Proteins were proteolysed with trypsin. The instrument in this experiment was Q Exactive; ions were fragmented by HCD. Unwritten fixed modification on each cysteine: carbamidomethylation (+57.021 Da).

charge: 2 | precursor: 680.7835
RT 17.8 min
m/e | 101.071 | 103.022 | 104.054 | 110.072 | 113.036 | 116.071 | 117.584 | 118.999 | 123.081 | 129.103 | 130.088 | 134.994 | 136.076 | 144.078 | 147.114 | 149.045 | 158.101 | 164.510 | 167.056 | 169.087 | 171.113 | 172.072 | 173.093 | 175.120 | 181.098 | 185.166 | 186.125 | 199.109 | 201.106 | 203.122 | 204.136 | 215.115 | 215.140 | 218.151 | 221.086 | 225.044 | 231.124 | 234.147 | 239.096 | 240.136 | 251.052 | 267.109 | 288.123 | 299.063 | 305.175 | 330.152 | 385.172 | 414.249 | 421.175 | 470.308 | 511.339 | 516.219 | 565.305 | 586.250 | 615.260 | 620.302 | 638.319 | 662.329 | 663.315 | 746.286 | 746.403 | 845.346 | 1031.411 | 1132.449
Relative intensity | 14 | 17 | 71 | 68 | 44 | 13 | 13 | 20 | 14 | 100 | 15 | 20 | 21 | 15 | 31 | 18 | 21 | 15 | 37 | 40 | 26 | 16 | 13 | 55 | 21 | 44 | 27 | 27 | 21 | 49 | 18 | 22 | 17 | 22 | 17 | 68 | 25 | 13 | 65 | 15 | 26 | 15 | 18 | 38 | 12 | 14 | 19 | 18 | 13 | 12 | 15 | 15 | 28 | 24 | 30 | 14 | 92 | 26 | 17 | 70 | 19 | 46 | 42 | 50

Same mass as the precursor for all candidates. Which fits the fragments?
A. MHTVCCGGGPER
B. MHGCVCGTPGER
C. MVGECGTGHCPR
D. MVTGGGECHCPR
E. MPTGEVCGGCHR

The peptide is MPTGEVCGGCHR (E). Ion matches (b and y): 2 for A, 2 for B, 2 for C, 2 for D and 9 for E.

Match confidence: 99%
Annotation: y1 175.120 | y5 586.250 | y6 746.286 | y7 845.346 | y9 1031.411 | y10 1132.449 | y11^2+ 615.260 | b3 330.152 | b5 516.219 | a2 201.106 | internal PTGE 385.172 | immonium M 104.054 | immonium H 110.072